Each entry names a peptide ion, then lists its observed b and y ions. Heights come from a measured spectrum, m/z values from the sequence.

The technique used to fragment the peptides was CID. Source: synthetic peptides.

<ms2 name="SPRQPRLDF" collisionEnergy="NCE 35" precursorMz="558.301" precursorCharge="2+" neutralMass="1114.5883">
<mz>185.092 281.113 324.179 341.193 361.706 418.248 466.259 469.252 475.762 514.785 550.298 647.351 775.410 950.517</mz>
<int>30 10 10 30 70 30 130 60 999 30 390 60 40 20</int>
<assignment>"b2" "y2" "y5++" "b3" "b6++" "b7++" "y7++" "b4" "b8++" "y8++" "y4" "y5" "y6" "b8"</assignment>
</ms2>

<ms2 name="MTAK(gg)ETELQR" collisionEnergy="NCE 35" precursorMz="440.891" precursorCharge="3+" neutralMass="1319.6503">
<mz>175.119 208.634 233.095 273.639 303.178 304.133 323.680 338.160 388.684 416.262 453.205 509.747 544.788 545.304 546.270 573.777 595.312 646.352 675.313 775.394 776.361 905.403</mz>
<int>40 30 160 30 150 30 150 60 100 480 100 100 719 579 80 20 999 100 60 40 30 10</int>
<assignment>"y1" "y3++" "b2" "b4++" "y2" "b3" "y5++" "b5++" "b6++" "y3" "b7++" "b8++" "y8++" "y4" "b4" "b9++" "y9++" "y5" "b5" "y6" "b6" "b7"</assignment>
</ms2>

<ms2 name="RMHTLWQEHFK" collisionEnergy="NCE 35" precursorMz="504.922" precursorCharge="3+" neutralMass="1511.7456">
<mz>147.113 213.108 263.631 288.149 294.181 320.173 344.674 413.213 425.208 431.240 437.714 477.242 494.256 526.255 541.764 544.780 560.283 610.293 613.309 639.340 678.830 683.827 688.341 825.419 874.421 987.505 1082.520</mz>
<int>43 87 326 87 239 261 43 282 369 152 326 478 261 304 87 239 304 456 65 586 22 391 521 87 999 65 43</int>
<assignment>"y1" "b3++" "b4++" "b2" "y2" "b5++" "y5++" "b6++" "b3" "y3" "y6++" "b7++" "y7++" "b4" "b8++" "y8++" "y4" "b9++" "y9++" "b5" "y10++" "b10++" "y5" "b6" "y6" "y7" "b8"</assignment>
</ms2>

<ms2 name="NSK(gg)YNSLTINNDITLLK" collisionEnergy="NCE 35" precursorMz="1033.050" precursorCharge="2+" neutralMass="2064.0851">
<mz>373.281 444.220 474.329 511.749 522.308 568.291 572.832 587.413 607.283 625.312 629.374 672.890 682.334 702.440 721.326 729.912 739.847 796.389 808.358 811.443 816.483 846.913 903.455 921.442 930.525 932.512 959.997 976.028 1022.490 1043.609 1135.574 1144.657 1249.617 1257.741 1344.773 1363.660 1458.816 1478.687 1591.771 1621.880 1692.819 1805.903 1918.987</mz>
<int>70 150 170 20 30 10 30 170 180 20 10 250 10 140 180 10 60 10 100 40 190 50 130 350 949 240 60 769 80 300 370 999 80 270 380 40 420 80 110 330 80 90 20</int>
<assignment>"y3" "b3" "y4" "b8++" "y9++" "b9++" "y10++" "y5" "b4" "b10++" "y11++" "y12++" "b11++" "y6" "b5" "y13++" "b12++" "b13++" "b6" "y14++" "y7" "b14++" "b15++" "b7" "y8" "y15++" "b16++" "y16++" "b8" "y9" "b9" "y10" "b10" "y11" "y12" "b11" "y13" "b12" "b13" "y14" "b14" "b15" "b16"</assignment>
</ms2>